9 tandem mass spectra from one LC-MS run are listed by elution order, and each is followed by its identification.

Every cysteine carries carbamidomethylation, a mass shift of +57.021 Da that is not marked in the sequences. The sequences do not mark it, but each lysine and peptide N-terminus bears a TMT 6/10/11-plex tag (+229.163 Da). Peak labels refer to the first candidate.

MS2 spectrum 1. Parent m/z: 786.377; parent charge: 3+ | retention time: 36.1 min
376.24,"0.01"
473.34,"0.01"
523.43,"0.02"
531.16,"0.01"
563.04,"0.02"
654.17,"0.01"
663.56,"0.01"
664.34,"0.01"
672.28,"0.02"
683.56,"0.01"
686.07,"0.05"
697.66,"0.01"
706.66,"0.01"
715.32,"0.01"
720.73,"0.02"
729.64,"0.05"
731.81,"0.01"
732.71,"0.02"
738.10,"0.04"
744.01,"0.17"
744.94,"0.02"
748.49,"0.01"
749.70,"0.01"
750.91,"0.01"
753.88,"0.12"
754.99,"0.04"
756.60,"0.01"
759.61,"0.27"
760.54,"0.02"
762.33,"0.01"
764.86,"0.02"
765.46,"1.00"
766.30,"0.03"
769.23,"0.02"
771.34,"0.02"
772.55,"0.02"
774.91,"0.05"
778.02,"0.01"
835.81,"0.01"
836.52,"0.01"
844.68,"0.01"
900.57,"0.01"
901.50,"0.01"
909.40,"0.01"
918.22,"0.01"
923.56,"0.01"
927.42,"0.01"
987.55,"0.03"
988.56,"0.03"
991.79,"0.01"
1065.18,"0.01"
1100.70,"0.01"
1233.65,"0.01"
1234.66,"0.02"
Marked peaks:
  771.34 y4
  987.55 y6 +SE
  563.04 y7^2 +H
  686.07 b9^2
  729.64 b10^2 +S
Best candidate: EEINM[Oxidation]EQNHSETM[Oxidation]FK, 90%
Protein match: Inhibitor of Bruton tyrosine kinase (IBTK, Q9P2D0)
Neutral mass: 2356.109 Da

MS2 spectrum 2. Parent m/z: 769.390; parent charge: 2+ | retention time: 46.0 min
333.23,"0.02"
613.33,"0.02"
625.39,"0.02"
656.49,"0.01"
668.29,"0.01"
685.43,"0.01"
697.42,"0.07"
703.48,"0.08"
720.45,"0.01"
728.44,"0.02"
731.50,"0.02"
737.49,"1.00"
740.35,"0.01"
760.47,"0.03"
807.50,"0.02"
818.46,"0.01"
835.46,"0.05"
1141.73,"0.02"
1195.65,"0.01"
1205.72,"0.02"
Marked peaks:
  333.23 y3 +GTR
  703.48 y6 +QLE
  720.45 b4
  835.46 b5 +D
  1205.72 b8 +QLE
  685.43 y6-H2O
  807.50 a5
  760.47 prec-H2O^2
Best candidate: TM[Oxidation]LEDQLEGTR, 90%
Protein match: Girdin (CCDC88A, Q3V6T2)
Neutral mass: 1536.765 Da

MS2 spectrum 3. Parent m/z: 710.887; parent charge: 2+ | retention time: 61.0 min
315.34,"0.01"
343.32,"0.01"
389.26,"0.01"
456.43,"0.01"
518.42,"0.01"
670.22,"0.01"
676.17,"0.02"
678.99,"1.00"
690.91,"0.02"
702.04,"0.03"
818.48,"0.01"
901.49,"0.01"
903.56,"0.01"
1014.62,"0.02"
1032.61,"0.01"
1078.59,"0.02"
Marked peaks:
  343.32 b1 +I
  456.43 b2 +L
  903.56 b6
  1032.61 b7 +E
  1014.62 b7-H2O
  315.34 a1
  702.04 prec-H2O^2
Best candidate: ILM[Oxidation]GNEELTR, 90%
Protein match: THO complex subunit 1 (THOC1, Q96FV9)
Neutral mass: 1419.759 Da

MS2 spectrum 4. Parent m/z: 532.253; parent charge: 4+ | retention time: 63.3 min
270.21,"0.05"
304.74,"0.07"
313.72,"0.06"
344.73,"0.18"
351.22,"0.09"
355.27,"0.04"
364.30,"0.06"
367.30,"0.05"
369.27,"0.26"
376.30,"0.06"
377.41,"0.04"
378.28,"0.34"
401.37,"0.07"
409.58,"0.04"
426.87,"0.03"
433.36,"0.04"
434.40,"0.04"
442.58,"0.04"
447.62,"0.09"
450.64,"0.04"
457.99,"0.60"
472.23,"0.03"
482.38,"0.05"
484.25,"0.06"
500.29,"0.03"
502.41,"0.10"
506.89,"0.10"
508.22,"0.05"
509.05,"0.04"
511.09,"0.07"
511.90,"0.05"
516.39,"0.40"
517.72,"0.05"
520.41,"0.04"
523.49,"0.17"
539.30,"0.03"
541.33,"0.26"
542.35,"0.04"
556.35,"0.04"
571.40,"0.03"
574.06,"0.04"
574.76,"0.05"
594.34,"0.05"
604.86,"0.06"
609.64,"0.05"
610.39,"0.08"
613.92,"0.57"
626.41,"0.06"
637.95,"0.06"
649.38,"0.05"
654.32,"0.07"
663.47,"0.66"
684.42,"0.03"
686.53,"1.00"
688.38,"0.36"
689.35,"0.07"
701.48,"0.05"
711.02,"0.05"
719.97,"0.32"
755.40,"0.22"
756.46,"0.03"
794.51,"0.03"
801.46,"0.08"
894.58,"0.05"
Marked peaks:
  369.27 y3 +GHR
  484.25 y4 +D
  541.33 y5 +G
  688.38 y6 +F
  344.73 y6^2
  801.46 y7 +L
  637.95 y11^2
  686.53 y12^2 +P
  457.99 y12^3
  794.51 y14^2 +SE
  367.30 b1 +H
  482.38 b2 +D
  539.30 b3 +G
  626.41 b4 +S
  755.40 b5 +E
  378.28 b5^2
  506.89 b7^2 +PC
  556.35 b8^2 +V
  613.92 b9^2 +D
  663.47 b10^2 +V
  719.97 b11^2 +L
  351.22 y3-H2O
  542.35 y5 iso1
  689.35 y6 iso1
  756.46 b5 iso1
Best candidate: HDGSEPCVDVLFGDGHR, 99%
Protein match: Large ribosomal subunit protein mL53 (MRPL53, Q96EL3)
Neutral mass: 2124.983 Da

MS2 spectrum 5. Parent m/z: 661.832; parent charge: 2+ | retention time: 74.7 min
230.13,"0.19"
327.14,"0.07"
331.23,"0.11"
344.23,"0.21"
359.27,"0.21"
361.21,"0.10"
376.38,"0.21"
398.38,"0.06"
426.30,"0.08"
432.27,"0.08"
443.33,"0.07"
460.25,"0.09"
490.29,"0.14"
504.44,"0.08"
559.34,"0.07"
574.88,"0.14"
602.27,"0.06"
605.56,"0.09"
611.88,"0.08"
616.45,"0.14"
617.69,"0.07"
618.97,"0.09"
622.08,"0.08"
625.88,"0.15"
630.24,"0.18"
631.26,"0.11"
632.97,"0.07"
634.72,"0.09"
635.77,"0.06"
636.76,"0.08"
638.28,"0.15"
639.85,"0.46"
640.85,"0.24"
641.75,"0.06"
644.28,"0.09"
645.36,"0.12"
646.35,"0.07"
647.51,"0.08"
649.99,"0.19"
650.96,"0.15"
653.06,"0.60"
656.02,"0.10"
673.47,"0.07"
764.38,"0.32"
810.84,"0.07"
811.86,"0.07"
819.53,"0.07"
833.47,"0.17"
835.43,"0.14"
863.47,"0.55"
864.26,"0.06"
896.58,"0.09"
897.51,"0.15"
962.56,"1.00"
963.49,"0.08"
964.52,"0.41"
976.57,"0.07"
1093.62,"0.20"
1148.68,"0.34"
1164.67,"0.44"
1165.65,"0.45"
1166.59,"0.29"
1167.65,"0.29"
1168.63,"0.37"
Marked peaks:
  361.21 y2 +WR
  460.25 y3 +V
  559.34 y4 +V
  673.47 y5 +N
  833.47 y6 +C
  964.52 y7 +M
  359.27 b1 +E
  490.29 b2 +M
  764.38 b4 +CN
  863.47 b5 +V
  962.56 b6 +V
  1148.68 b7 +W
  344.23 y2-NH3
  443.33 y3-NH3
  331.23 a1
  835.43 a5
  653.06 prec-H2O^2
  963.49 b6 iso1
Best candidate: EMCNVVWR, 99%
Protein match: Coiled-coil domain-containing protein 85C (CCDC85C, A6NKD9)
Neutral mass: 1321.649 Da

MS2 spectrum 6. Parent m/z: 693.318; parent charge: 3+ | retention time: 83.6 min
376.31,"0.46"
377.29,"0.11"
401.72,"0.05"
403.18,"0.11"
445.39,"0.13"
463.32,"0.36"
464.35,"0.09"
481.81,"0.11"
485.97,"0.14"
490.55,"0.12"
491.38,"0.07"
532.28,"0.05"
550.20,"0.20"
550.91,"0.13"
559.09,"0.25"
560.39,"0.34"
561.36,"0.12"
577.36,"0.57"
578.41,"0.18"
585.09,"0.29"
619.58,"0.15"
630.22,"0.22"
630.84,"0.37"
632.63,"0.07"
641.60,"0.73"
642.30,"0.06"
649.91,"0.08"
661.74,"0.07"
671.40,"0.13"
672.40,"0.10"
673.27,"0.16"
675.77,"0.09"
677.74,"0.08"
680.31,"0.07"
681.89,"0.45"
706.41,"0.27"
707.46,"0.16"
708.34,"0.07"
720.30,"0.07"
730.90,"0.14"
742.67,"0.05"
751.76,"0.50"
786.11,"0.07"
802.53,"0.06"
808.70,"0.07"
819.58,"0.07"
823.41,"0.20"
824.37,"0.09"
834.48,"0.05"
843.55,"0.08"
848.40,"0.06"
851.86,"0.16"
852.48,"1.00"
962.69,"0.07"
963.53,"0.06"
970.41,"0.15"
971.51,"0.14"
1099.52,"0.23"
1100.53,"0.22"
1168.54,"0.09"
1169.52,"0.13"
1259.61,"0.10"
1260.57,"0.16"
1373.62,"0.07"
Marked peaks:
  376.31 y1 +K
  463.32 y2 +S
  577.36 y3 +N
  706.41 y4 +E
  819.58 y5 +L
  490.55 y6^2 +C
  708.34 b4
  823.41 b5 +D
  970.41 b6 +F
  485.97 b6^2
  1099.52 b7 +E
  550.20 b7^2
  1259.61 b8 +C
  630.22 b8^2
  751.76 b10^2 +LE
  851.86 b12^2 +NS
  445.39 y2-H2O
  560.39 y3-NH3
  802.53 y5-NH3
  677.74 b9-H2O^2
  680.31 a4
  377.29 y1 iso1
  464.35 y2 iso1
  561.36 y3-NH3 iso1
  578.41 y3 iso1
  707.46 y4 iso1
  824.37 b5 iso1
Best candidate: SCCADFECLENSK, 99%
Protein match: Zinc finger MYM-type protein 1 (ZMYM1, Q5SVZ6)
Neutral mass: 2076.932 Da

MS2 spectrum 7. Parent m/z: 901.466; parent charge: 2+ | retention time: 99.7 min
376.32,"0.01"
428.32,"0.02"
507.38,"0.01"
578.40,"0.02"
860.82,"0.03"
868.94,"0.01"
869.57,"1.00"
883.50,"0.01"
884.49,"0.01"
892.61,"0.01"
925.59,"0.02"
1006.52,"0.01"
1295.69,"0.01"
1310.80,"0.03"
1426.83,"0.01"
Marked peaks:
  376.32 y1 +K
  507.38 y2 +M
  578.40 y3 +A
  1310.80 y9
  1295.69 b9
  1006.52 b6-H2O
Best candidate: M[Oxidation]DQQEFSIAMK, 90%
Protein match: Intersectin-2 (ITSN2, Q9NZM3)
Neutral mass: 1800.917 Da

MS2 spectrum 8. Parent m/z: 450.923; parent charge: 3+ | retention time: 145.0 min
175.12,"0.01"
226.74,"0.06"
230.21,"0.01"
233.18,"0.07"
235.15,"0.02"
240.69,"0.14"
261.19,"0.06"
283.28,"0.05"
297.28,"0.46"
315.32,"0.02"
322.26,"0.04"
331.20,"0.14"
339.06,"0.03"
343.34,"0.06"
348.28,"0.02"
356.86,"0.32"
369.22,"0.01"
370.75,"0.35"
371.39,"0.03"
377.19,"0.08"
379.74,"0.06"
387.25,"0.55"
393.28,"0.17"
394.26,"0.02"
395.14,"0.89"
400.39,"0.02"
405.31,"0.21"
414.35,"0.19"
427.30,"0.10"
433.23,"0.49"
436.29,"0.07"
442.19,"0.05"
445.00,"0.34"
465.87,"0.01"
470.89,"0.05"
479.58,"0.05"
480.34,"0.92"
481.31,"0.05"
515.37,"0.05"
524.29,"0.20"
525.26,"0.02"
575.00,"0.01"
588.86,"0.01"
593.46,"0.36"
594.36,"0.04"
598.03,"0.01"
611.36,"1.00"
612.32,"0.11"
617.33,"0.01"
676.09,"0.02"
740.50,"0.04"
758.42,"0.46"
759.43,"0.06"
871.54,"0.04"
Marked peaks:
  322.26 y2 +FR
  393.28 y3 +A
  524.29 y4 +M
  611.36 y5 +S
  758.42 y6 +F
  379.74 y6^2
  871.54 y7 +L
  436.29 y7^2
  343.34 b1 +I
  480.34 b2 +H
  240.69 b2^2
  593.46 b3 +L
  297.28 b3^2
  740.50 b4 +F
  370.75 b4^2
  414.35 b5^2 +S
  515.37 b7^2 +MA
  427.30 y7-H2O^2
  405.31 b5-H2O^2
  470.89 b6-H2O^2
  315.32 a1
  331.20 y8-H2O^3 or y8-NH3^3
  445.00 prec-H2O^3
  394.26 y3 iso1
  481.31 b2 iso1
  525.26 y4 iso1
  612.32 y5 iso1
  759.43 y6 iso1
Best candidate: IHLFSMAFR, 99%
Protein match: Protein unc-13 homolog D (UNC13D, Q70J99)
Neutral mass: 1349.747 Da

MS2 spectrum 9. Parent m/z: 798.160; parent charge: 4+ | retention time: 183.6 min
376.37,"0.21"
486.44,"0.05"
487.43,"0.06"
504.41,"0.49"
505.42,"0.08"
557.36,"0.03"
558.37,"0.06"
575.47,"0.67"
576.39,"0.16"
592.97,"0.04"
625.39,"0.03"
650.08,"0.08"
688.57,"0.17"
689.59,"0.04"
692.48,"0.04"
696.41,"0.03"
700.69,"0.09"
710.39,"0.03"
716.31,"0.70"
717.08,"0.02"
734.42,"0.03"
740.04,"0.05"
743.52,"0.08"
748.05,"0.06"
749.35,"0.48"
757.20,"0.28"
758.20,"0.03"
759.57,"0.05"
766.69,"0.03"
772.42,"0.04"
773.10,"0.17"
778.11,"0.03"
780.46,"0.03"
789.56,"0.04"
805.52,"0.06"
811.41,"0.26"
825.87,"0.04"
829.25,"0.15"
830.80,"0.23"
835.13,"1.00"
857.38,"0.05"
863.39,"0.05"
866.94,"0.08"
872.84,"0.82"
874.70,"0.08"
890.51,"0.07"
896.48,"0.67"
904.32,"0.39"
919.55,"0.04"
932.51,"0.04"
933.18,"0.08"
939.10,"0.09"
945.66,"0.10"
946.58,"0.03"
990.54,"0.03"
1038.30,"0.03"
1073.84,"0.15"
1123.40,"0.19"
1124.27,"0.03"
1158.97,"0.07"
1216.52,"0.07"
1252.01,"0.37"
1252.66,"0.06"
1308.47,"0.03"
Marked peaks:
  376.37 y1 +K
  504.41 y2 +Q
  575.47 y3 +A
  688.57 y4 +I
  759.57 y5 +A
  874.70 y6 +D
  945.66 y7 +A
  692.48 y12^2
  896.48 y15^2 +LFM[Oxidation]
  592.97 b9^2
  700.69 b11^2 +NT
  904.32 b14^2 +LFM[Oxidation]
  932.51 b15^2 +G
  1038.30 b17^2 +PN
  1073.84 b18^2 +A
  1123.40 b19^2 +V
  1252.01 b22^2 +ADA
  486.44 y2-H2O
  487.43 y2-NH3
  757.20 b12^2 or y13-H2O^2
  830.80 b13^2 or y14-H2O^2
  505.42 y2 iso1
  576.39 y3 iso1
  689.59 y4 iso1
Best candidate: ANSASSHNWNTLFM[Oxidation]GPNAVADAIAQK, 99%
Protein match: Probable RNA-binding protein 19 (RBM19, Q9Y4C8)
Neutral mass: 3188.611 Da

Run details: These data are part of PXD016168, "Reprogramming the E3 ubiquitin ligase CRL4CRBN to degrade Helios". Sample source (organism): Homo sapiens. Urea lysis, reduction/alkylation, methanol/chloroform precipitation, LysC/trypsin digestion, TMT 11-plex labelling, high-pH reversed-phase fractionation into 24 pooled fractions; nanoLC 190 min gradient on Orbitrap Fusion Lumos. Experimental condition: run type: fraction series; strain: Jurkat; material: cells; health: T-cell acute lymphoblastic leukemia cell line; time: 4 hours; tmt channels: vehicle (DMSO) x3, ALV1 1 µM, ALV2 1 µM; fraction: 12. Proteolytic enzyme: trypsin. Data were collected with CID fragmentation on Orbitrap Fusion Lumos. Fragment m/z values are accurate only to about 0.5.